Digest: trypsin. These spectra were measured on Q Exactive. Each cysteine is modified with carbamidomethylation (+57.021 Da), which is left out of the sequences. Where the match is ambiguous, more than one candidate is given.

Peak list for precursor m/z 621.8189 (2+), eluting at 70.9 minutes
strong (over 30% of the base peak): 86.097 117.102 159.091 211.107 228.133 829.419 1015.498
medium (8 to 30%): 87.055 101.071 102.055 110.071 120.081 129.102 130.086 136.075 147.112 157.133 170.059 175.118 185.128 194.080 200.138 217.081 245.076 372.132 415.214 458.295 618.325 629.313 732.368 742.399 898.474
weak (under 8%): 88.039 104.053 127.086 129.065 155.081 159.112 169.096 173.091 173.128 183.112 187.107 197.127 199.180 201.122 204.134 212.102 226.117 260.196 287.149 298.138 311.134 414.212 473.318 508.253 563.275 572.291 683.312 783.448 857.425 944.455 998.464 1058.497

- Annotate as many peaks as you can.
  147.112 -> y(1)+; 260.196 -> y(2)+; 458.295 -> y(4)+; 618.325 -> y(5)+; 732.368 -> y(6)+; 829.419 -> y(7)+; 415.214 -> y(7)++; 1015.498 -> y(8)+; 508.253 -> y(8)++; 228.133 -> b(2)+; 414.212 -> b(3)+; 129.102 -> y(1)-H2O+; 130.086 -> y(1)-NH3+; 998.464 -> y(8)-NH3+; 563.275 -> y(9)-H2O++; 211.107 -> b(2)-NH3+; 200.138 -> a(2)+; 212.102 -> int. PN; 372.132 -> int. PNC; 683.312 -> int. PNCPTL; 86.097 -> imm(L/I); 87.055 -> imm(N); 101.071 -> imm(Q); 159.091 -> imm(W)

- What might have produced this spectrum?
  VQWPNCPTLK
Conf.: 99%
Not ruled out: none

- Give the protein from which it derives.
  Cathepsin B (CTSB, A0A671UU89), residues 87 to 96.

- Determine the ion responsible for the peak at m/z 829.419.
  The ion y(7)+ accounts for m/z 829.419: the last 7 residues (PNCPTLK), charge 1+.

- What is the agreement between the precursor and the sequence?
  Using the theoretical m/z of 621.8186, one obtains an error of +0.5 ppm.

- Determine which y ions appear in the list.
  y1, y2, y4, y5, y6, y7 and y8.